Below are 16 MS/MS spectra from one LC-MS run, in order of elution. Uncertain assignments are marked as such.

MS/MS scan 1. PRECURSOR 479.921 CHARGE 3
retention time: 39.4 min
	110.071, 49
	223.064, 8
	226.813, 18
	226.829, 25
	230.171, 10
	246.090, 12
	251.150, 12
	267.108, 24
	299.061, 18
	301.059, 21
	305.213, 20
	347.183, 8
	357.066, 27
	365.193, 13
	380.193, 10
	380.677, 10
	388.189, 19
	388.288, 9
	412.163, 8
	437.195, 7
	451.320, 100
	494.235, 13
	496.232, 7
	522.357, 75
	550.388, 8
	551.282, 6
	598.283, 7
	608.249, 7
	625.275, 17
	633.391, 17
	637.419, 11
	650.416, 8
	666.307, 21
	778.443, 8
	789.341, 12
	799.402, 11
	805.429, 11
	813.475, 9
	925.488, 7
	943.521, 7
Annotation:
  451.32 y1 +K(tmtpro)
  522.36 y2 +A
  650.42 y3 +Q
  813.48 y4 +Y
  246.09 b2 +MN
  496.23 b4 +LH
  625.28 b5 +E
  633.39 y3-NH3
  925.49 y5-NH3
  608.25 b5-NH3
  251.15 internal LH
  267.11 internal HE
  365.19 internal NLH
  380.19 internal LHE
  494.24 internal NLHE
  110.07 imm. H
  305.21 tag ion
Suggested sequence: MNLHEYQAK(tmtpro) (85%) or MNIHEYQAK(tmtpro) (15%)
Cleavages seen: 6 of 8

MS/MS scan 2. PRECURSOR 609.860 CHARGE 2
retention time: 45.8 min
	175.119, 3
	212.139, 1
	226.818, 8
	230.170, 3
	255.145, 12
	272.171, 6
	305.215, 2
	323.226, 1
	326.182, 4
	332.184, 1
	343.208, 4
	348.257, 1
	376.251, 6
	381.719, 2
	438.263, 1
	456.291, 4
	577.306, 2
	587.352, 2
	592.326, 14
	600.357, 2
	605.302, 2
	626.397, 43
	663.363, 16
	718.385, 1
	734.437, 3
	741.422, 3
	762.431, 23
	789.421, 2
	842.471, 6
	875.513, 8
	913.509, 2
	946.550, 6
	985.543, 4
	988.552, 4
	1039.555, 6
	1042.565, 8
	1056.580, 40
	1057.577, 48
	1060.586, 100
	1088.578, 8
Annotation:
  175.12 y1 +R
  272.17 y2 +P
  343.21 y3 +A
  456.29 y4 +I
  626.40 y6 +AV
  741.42 y7 +D
  842.47 y8 +T
  376.25 b1 +(tmtpro)-A
  592.33 b3 +TD
  663.36 b4 +A
  762.43 b5 +V
  875.51 b6 +I
  946.55 b7 +A
  255.15 y2-NH3
  326.18 y3-NH3
  348.26 a1
  734.44 a5
  600.36 p-H2O++
  305.22 tag ion
Suggested sequence: (tmtpro)-ATDAVIAPR via the M+1 peak (90%)
Cleavages seen: 8 of 8

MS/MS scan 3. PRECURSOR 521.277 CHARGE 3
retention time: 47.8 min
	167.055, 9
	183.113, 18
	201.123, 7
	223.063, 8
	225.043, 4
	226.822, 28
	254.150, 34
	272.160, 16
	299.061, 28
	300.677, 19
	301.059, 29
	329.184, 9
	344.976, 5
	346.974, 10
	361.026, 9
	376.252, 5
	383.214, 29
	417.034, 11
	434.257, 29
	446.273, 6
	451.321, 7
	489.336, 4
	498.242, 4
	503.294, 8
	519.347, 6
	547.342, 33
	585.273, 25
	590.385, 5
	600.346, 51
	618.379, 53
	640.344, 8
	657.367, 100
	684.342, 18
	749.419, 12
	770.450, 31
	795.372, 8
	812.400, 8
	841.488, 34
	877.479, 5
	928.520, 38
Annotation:
  383.21 y3 +HAR
  498.24 y4 +D
  585.27 y5 +S
  684.34 y6 +V
  812.40 y7 +Q
  434.26 b1 +(tmtpro)-E
  547.34 b2 +L
  618.38 b3 +A
  749.42 b4 +M
  877.48 b5 +Q
  795.37 y7-NH3
  519.35 a2
  590.39 a3
Suggested sequence: (tmtpro)-ELAMQVSDHAR via the M+1 peak (99%)
Cleavages seen: 8 of 10

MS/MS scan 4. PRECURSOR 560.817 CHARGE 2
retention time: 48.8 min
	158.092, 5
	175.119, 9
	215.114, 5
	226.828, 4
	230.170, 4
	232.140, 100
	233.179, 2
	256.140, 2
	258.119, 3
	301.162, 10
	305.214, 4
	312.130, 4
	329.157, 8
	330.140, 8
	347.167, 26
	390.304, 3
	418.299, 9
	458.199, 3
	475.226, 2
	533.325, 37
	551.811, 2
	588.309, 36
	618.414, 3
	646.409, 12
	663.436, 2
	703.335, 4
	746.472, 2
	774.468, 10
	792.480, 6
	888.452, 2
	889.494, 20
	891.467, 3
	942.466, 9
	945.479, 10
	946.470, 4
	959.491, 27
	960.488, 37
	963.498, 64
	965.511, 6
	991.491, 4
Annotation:
  175.12 y1 +R
  232.14 y2 +G
  347.17 y3 +N(deam)
  475.23 y4 +Q
  588.31 y5 +L
  703.34 y6 +D
  418.30 b1 +(tmtpro)-L
  533.33 b2 +D
  646.41 b3 +L
  774.47 b4 +Q
  889.49 b5 +N(deam)
  158.09 y1-NH3
  215.11 y2-NH3
  329.16 y3-H2O
  330.14 y3-NH3
  458.20 y4-NH3
  390.30 a1
  618.41 a3
  746.47 a4
  551.81 p-H2O++
  305.21 tag ion
Suggested sequence: (tmtpro)-LDLQN(deam)GR (99%)
Cleavages seen: 6 of 6

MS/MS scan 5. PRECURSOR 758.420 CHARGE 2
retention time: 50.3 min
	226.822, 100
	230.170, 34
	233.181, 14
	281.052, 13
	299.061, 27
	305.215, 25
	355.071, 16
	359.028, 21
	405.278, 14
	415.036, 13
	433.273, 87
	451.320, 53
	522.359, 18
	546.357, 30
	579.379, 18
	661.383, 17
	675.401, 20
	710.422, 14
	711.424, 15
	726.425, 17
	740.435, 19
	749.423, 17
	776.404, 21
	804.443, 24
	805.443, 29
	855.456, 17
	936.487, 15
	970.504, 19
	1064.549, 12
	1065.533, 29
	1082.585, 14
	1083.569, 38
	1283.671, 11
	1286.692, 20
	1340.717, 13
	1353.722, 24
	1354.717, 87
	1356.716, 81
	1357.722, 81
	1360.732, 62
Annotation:
  451.32 y1 +K(tmtpro)
  522.36 y2 +A
  740.44 y4 +SM
  855.46 y5 +D
  1083.57 y7 +IN(deam)
  433.27 b1 +(tmtpro)-Q
  546.36 b2 +I
  661.38 b3 +N(deam)
  776.40 b4 +D
  1065.53 b7 +SMA
  405.28 a1
  749.42 p-H2O++
  305.22 tag ion
Suggested sequence: (tmtpro)-QIN(deam)DSMAK(tmtpro) (99%)
Cleavages seen: 6 of 7

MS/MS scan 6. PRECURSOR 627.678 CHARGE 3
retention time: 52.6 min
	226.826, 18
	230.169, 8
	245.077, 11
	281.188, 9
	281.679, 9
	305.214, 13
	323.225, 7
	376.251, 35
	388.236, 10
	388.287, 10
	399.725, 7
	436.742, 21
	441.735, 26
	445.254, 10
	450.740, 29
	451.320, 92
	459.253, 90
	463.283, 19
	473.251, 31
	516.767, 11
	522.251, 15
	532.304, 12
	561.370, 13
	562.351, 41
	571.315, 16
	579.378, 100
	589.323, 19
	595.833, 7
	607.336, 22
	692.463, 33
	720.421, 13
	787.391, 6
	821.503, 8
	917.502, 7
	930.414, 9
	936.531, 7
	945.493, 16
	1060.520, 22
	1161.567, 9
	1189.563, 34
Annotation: none made
Suggested sequence: unassigned

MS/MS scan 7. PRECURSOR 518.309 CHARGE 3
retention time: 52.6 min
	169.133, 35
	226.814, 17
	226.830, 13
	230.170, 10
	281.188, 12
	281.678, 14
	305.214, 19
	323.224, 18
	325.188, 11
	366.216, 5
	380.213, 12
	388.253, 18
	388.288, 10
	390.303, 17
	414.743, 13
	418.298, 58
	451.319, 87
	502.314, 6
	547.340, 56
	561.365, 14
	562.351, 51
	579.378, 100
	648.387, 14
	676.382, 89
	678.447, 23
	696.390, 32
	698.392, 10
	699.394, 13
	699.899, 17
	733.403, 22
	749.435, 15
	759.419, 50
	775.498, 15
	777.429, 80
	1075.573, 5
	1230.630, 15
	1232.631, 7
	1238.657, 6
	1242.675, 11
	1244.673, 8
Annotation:
  451.32 y1 +K(tmtpro)
  579.38 y2 +Q
  678.45 y3 +V
  775.50 y4 +P
  388.25 y4++
  418.30 b1 +(tmtpro)-I
  547.34 b2 +E
  676.38 b3 +E
  777.43 b4 +T
  561.37 y2-H2O
  562.35 y2-NH3
  281.68 y2-NH3++
  759.42 b4-H2O
  390.30 a1
  648.39 a3
  749.44 a4
  325.19 internal PVQ
  305.21 tag ion
Suggested sequence: (tmtpro)-IEETPVQK(tmtpro) via the M+1 peak (90%)
Cleavages seen: 7 of 7

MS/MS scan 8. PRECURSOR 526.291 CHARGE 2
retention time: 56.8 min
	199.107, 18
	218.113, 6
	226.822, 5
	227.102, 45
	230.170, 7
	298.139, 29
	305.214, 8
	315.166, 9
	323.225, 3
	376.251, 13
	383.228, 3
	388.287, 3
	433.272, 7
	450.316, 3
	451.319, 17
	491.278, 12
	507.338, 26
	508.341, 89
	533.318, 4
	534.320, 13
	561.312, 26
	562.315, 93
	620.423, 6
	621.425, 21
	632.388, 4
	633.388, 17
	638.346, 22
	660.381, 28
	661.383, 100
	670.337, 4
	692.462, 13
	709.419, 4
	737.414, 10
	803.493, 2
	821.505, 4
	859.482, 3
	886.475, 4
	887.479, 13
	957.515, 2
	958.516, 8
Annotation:
  218.11 y2 +AQ
  315.17 y3 +P
  376.25 b1 +(tmtpro)-A
  491.28 b2 +N(deam)
  638.35 b3 +F
  737.41 b4 +V
  298.14 y3-NH3
  709.42 a4
  305.21 tag ion
Suggested sequence: (tmtpro)-AN(deam)FVPAQ (99%)
Cleavages seen: 5 of 6

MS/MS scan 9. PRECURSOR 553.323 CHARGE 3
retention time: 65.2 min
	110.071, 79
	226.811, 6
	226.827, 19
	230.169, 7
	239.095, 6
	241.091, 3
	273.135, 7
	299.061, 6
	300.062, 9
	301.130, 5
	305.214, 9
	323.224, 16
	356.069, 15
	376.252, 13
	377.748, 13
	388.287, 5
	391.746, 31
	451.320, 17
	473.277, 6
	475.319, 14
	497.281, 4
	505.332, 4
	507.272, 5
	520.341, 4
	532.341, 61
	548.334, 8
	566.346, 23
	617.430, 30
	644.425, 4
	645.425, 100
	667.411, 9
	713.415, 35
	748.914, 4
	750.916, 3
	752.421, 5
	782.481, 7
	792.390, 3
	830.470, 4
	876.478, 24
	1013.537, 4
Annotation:
  451.32 y1 +K(tmtpro)
  566.35 y2 +S(fo)
  713.42 y3 +F
  876.48 y4 +Y
  1013.54 y5 +H
  507.27 y5++
  376.25 b1 +(tmtpro)-A
  475.32 b2 +V
  532.34 b3 +G
  645.43 b4 +L
  782.48 b5 +H
  391.75 b5++
  473.28 b6++ +Y
  548.33 y2-H2O
  617.43 a4
  273.14 internal HY-CO
  301.13 internal HY
  110.07 imm. H
  305.21 tag ion
Suggested sequence: (tmtpro)-AVGLHYFS(fo)K(tmtpro) (90%)
Cleavages seen: 8 of 8

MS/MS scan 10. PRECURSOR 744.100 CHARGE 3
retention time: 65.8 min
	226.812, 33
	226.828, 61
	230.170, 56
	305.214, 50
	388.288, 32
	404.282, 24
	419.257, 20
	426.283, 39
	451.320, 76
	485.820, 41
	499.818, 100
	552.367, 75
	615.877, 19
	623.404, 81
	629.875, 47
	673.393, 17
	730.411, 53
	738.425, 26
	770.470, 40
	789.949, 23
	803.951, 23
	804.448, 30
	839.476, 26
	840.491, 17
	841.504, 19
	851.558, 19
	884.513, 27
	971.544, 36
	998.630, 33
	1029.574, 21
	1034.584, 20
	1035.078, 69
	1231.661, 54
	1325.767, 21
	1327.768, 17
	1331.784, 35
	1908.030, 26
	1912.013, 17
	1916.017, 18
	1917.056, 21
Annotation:
  451.32 y1 +K(tmtpro)
  552.37 y2 +T
  623.40 y3 +A
  770.47 y4 +F
  884.51 y5 +N
  971.54 y6 +S
  1231.66 y8 +PY
  419.26 b1 +(tmtpro)-N
  851.56 b2 +K(tmtpro)
  426.28 b2++
  998.63 b3 +F
  499.82 b3++
  629.88 b5++ +PY
  673.39 b6++ +S
  730.41 b7++ +N
  803.95 b8++ +F
  1327.77 b6-H2O
  840.49 internal K(tmtpro)FPY
  305.21 tag ion
  804.45 b8++ M+1
Suggested sequence: (tmtpro)-NK(tmtpro)FPYSNFATK(tmtpro) via the M+1 peak (99%)
Cleavages seen: 9 of 10

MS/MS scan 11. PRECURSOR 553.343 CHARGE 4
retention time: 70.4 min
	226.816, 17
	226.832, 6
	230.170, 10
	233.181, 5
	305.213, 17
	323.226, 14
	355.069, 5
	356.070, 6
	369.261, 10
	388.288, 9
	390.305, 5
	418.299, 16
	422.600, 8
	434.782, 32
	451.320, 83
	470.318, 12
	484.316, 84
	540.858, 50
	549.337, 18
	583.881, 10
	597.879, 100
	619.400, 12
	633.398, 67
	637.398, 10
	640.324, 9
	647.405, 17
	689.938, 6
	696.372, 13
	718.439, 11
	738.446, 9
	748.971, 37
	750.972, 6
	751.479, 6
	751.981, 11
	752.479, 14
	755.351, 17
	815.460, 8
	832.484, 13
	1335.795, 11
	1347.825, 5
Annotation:
  451.32 y1 +K(tmtpro)
  647.41 y3 +N(-nh3)V
  718.44 y4 +A
  832.48 y5 +N
  369.26 b1++ +(tmtpro)-K(tmtpro)
  434.78 b2++ +M
  484.32 b3++ +V
  540.86 b4++ +I
  597.88 b5++ +N
  633.40 b6++ +A
  689.94 b7++ +L
  815.46 y5-NH3
  738.45 b8-NH3++
  305.21 tag ion
Suggested sequence: (tmtpro)-K(tmtpro)MVINALNAN(-nh3)VK(tmtpro) (40%) or (tmtpro)-K(tmtpro)MVINALN(-nh3)ANVK(tmtpro) (30%)

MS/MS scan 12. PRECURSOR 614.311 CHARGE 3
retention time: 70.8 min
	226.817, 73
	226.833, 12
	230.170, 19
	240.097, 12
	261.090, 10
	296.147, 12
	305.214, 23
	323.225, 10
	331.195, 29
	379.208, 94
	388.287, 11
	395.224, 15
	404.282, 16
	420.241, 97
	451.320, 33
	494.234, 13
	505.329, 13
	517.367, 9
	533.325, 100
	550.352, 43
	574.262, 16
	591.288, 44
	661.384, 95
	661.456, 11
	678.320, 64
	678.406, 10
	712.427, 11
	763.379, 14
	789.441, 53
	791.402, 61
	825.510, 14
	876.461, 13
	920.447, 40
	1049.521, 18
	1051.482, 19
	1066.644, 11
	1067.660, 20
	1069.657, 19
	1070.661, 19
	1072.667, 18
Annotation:
  379.21 y3 +GFR
  494.23 y4 +D
  591.29 y5 +P
  296.15 y5++
  678.32 y6 +S
  791.40 y7 +I
  920.45 y8 +E
  1051.48 y9 +M
  420.24 b1 +(tmtpro)-D
  533.33 b2 +L
  661.38 b3 +Q
  789.44 b4 +Q
  1049.52 b6 +ME
  574.26 y5-NH3
  505.33 a2
  261.09 internal ME
  305.21 tag ion
Suggested sequence: (tmtpro)-DLQQMEISPDGFR via the M+1 peak (99%)
Cleavages seen: 10 of 12

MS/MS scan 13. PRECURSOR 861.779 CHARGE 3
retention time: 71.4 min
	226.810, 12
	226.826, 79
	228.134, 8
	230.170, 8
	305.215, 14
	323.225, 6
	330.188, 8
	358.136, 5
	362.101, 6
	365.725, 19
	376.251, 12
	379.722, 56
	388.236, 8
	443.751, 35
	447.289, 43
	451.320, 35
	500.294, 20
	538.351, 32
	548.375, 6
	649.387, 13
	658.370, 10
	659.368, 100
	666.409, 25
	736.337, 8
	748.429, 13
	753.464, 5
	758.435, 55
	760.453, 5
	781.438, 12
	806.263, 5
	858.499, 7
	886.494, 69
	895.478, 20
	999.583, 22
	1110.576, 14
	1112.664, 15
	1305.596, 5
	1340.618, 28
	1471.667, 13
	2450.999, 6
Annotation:
  451.32 y1 +K(tmtpro)
  538.35 y2 +S
  666.41 y3 +Q
  781.44 y4 +D
  895.48 y5 +N
  1110.58 y7 +SQ
  1340.62 y9 +N(deam)D
  1471.67 y10 +M
  736.34 y10++
  376.25 b1 +(tmtpro)-A
  447.29 b2 +A
  659.37 b4 +PD
  758.44 b5 +V
  886.49 b6 +Q
  999.58 b7 +L
  1112.66 b8 +L
  649.39 y3-NH3
  858.50 a6
  228.13 internal VQ
  358.14 internal QND
  362.10 internal MN(deam)D
  305.22 tag ion
Suggested sequence: (tmtpro)-AAPDVQLLMN(deam)DSQNDQSK(tmtpro) (95%)
Cleavages seen: 14 of 17

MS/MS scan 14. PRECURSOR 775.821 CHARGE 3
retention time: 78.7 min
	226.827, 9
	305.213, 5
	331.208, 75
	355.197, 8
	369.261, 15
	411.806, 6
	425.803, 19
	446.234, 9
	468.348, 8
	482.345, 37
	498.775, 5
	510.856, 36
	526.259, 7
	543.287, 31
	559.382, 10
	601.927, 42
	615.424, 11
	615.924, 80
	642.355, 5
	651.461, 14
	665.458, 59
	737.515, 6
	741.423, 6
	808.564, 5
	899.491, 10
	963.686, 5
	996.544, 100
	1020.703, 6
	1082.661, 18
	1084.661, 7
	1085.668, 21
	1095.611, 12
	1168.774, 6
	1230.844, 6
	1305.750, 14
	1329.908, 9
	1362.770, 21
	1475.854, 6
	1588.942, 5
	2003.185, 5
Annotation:
  331.21 y3 +GVR
  446.23 y4 +N(deam)
  543.29 y5 +P
  642.36 y6 +V
  741.42 y7 +V
  899.49 y9 +GT
  996.54 y10 +P
  498.78 y10++
  1095.61 y11 +V
  1305.75 y13 +PI
  1362.77 y14 +G
  1475.85 y15 +L
  1588.94 y16 +L
  737.52 b1 +(tmtpro)-K(tmtpro)
  369.26 b1++
  425.80 b2++ +L
  963.69 b3 +L
  482.35 b3++
  1020.70 b4 +G
  510.86 b4++
  559.38 b5++ +P
  1230.84 b6 +I
  615.92 b6++
  1329.91 b7 +V
  665.46 b7++
  526.26 y5-NH3
  355.20 internal VPGT
  305.21 tag ion
Suggested sequence: (tmtpro)-K(tmtpro)LLGPIVPGTVVPN(deam)GVR (99%)
Cleavages seen: 13 of 16

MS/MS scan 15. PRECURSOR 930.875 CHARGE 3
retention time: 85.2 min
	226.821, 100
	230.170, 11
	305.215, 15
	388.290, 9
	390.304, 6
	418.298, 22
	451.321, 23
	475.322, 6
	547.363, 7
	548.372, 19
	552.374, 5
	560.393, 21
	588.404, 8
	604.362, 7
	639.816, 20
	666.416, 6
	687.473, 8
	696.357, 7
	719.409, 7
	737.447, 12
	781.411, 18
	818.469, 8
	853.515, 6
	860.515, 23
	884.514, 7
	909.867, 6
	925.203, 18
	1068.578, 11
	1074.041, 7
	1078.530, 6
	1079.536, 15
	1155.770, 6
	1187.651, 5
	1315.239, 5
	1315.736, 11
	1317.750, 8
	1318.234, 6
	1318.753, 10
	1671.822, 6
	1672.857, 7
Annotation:
  451.32 y1 +K(tmtpro)
  552.37 y2 +T
  666.42 y3 +N
  737.45 y4 +A
  884.51 y5 +F
  1187.65 y7 +TW(ox)
  1671.82 y11
  418.30 b1 +(tmtpro)-L
  475.32 b2 +G
  588.40 b3 +I
  687.47 b4 +V
  560.39 b5++ +K(tmtpro)
  1068.58 y6-H2O
  390.30 a1
  925.20 p-NH3+++
  305.22 tag ion
Suggested sequence: (tmtpro)-LGIVK(tmtpro)PWNSTW(ox)FANTK(tmtpro) (55%) or (tmtpro)-LGIVK(tmtpro)PW(ox)NSTWFANTK(tmtpro) (15%)

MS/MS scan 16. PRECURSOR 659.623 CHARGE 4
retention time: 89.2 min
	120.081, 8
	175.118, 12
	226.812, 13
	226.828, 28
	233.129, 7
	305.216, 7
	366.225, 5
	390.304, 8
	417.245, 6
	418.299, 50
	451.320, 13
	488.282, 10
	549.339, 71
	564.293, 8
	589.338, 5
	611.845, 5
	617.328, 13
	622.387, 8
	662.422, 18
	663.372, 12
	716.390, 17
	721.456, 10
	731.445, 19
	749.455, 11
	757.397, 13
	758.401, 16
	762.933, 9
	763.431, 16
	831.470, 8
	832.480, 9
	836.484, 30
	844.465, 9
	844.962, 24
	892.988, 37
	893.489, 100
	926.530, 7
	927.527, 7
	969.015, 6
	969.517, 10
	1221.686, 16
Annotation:
  175.12 y1 +R
  417.25 y3 +LE
  488.28 y4 +A
  617.33 y5 +E
  716.39 y6 +V
  926.53 y8 +PI
  1221.69 y11 +PPT
  762.93 y13++ +FR
  844.47 y14++ +Y
  892.99 y15++ +P
  418.30 b1 +(tmtpro)-I
  549.34 b2 +M
  662.42 b3 +I
  749.46 b4 +S
  731.45 b4-H2O
  390.30 a1
  721.46 a4
  564.29 internal PYFR
  758.40 internal PYFRPP
  120.08 imm. F
  305.22 tag ion
  763.43 y13++ M+1
  844.96 y14++ M+1
  893.49 y15++ M+1
  927.53 y8 M+1
Suggested sequence: (tmtpro)-IMISTPYFRPPTPIVEALER via the M+1 peak (99%)
Cleavages seen: 14 of 19

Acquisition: Digest: trypsin. Mass spectrometer used: Orbitrap Fusion Lumos.